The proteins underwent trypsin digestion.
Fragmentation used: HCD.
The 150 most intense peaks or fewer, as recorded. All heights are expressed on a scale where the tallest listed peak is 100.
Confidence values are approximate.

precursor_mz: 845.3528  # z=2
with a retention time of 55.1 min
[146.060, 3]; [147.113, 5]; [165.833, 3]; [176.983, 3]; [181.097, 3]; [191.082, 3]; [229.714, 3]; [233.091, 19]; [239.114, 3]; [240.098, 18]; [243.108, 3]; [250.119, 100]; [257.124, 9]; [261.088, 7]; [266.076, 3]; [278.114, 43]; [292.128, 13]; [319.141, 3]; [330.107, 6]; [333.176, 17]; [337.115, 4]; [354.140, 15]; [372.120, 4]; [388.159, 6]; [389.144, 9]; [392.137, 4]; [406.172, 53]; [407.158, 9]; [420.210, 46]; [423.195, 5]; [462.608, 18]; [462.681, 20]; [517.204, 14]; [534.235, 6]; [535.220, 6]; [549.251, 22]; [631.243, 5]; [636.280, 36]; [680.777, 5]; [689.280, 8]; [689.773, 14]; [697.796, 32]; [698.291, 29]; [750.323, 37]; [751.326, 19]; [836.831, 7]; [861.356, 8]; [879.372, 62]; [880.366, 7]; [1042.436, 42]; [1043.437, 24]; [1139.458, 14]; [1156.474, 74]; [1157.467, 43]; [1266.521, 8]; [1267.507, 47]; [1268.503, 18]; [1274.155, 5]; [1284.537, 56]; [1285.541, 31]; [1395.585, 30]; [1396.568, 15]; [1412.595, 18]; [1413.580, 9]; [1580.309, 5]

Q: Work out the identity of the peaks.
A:
147.113	y1 +K
333.176	y3 +GE
420.210	y4 +S
549.251	y5 +E
636.280	y6 +S
750.323	y7 +N
879.372	y8 +Q[Deamidated]
1042.436	y9 +Y
1156.474	y10 +N
1284.537	y11 +Q
1412.595	y12 +Q
278.114	b2 +NY
406.172	b3 +Q
534.235	b4 +Q
861.356	y8-H2O
1139.458	y10-NH3
1266.521	y11-H2O
1267.507	y11-NH3
697.796	y12-H2O^2
261.088	b2-NH3
388.159	b3-H2O
389.144	b3-NH3
517.204	b4-NH3
631.243	b5-NH3
250.119	a2
836.831	parent-NH3^2
243.108	QN internal
257.124	QQ internal
292.128	YQ internal
407.158	NYQ[Deamidated] internal
751.326	y7 isotope
1043.437	y9 isotope
1268.503	y11-NH3 isotope
1285.541	y11 isotope

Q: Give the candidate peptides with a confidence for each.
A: NYQQNYQ[Deamidated]NSESGEK
Confidence: 98%

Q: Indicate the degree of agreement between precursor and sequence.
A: Calculated m/z: 845.3530; error: -0.2 ppm.

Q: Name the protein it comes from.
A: Y-box-binding protein 1 (YBX1, P67809), residues 157 to 170.